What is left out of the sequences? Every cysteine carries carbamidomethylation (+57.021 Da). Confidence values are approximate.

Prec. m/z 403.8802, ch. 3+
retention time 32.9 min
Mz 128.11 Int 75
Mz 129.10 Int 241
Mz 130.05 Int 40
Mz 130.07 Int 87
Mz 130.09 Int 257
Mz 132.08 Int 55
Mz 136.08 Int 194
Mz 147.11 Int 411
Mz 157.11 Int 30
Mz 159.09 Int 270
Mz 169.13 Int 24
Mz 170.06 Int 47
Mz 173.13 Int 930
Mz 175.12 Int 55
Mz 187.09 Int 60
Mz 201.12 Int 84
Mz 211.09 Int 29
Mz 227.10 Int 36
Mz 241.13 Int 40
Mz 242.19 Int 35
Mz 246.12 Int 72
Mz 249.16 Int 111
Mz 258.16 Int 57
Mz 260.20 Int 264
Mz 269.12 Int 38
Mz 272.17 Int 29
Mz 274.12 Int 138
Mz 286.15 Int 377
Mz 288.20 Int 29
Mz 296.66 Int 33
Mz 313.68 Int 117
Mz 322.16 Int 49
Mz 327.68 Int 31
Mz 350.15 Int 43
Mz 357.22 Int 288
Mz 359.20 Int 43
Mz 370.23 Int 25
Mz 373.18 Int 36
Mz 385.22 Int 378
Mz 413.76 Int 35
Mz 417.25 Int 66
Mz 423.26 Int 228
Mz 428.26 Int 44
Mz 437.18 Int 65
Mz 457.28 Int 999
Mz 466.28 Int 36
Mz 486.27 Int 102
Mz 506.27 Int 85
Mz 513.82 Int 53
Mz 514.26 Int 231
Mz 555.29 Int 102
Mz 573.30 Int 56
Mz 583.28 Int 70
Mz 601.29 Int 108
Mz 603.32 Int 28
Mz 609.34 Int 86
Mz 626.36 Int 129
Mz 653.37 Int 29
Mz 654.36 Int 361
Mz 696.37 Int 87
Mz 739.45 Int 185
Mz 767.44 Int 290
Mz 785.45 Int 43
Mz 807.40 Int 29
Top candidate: REVESWYLK
How sure: near certain
Molecular formula: C56H84N14O16
Calculated monoisotopic mass: 1208.6190 Da
Backbone bonds with an ion: 7 of 8
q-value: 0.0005
Source protein: Lactase-like protein (LCTL, Q6UWM7)
Residues: 507-515
Order not shown by the fragments: R1-E2
Fragment ions: 129.10 [y1-H2O]; 130.09 [y1-NH3]; 136.08 [immonium Y]; 147.11 [y1]; 159.09 [immonium W]; 242.19 [y2-H2O]; 258.16 [a2]; 260.20 [y2]; 269.12 [b2-NH3]; 286.15 [b2]; 296.66 [y4-NH3 2+]; 357.22 [a3]; 385.22 [b3]; 423.26 [y3]; 437.18 [internal SWY]; 486.27 [a4]; 514.26 [b4]; 573.30 [a5]; 583.28 [b5-H2O]; 601.29 [b5]; 609.34 [y4]; 696.37 [y5]; 807.40 [y6-H2O]

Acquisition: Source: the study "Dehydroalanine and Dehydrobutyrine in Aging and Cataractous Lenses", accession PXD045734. In terms of species, the sample is from Homo sapiens. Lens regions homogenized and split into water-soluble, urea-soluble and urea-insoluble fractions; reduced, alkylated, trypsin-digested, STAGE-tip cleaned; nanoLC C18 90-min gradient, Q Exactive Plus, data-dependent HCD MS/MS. Experimental condition: material: lens fiber cells; extract: urea-insoluble fraction. Protein cleavage by trypsin. For these spectra the fragmentation method was HCD.